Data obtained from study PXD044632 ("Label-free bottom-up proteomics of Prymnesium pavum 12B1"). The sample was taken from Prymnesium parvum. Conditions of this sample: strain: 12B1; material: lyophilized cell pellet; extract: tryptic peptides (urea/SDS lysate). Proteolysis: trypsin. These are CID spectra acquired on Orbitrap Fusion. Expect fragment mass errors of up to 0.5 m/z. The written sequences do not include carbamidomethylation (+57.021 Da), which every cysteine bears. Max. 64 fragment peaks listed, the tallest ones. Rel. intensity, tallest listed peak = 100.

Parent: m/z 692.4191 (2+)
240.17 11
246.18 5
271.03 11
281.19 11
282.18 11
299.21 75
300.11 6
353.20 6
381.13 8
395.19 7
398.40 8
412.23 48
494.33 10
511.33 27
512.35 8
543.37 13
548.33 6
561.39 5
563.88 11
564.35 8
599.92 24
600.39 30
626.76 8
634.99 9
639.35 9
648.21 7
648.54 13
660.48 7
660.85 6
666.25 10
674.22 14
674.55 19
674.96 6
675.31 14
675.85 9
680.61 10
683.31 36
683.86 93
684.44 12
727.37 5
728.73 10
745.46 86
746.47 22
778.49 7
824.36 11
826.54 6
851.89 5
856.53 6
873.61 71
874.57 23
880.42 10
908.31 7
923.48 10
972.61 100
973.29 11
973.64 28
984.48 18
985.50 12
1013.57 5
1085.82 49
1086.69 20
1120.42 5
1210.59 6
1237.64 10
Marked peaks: y2 +VK = 246.18 | y6 = 648.54 | y7 +P = 745.46 | y8 +K = 873.61 | y9 +V = 972.61 | y10 +L = 1085.82 | y10^2+ = 543.37 | y11^2+ +L = 599.92 | b3 +NAL = 299.21 | b4 +L = 412.23 | b5 +V = 511.33 | b6 +K = 639.35 | b12 = 1237.64 | y7-18 = 727.37 | y8-17 = 856.53 | b3-18 = 281.19 | b3-17 = 282.18 | b4-17 = 395.19 | b5-17 = 494.33 | parent-18^2+ = 683.86 | b5 isotope = 512.35 | y7 isotope = 746.47 | y8 isotope = 874.57 | y10 isotope = 1086.69
Top hit: NALLVKPMLGTVK
Est. probability: 99%
Mods: none
Formula: C63H114N16O16S
Bonds covered: 8 of 12
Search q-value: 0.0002
From protein: Uncharacterized protein (AB1Y20_002560, A0AB34JB72)
Species: Prymnesium parvum
Observed mass: 1382.824 Da
Residues the ladder does not order: N1-A2, M8-T11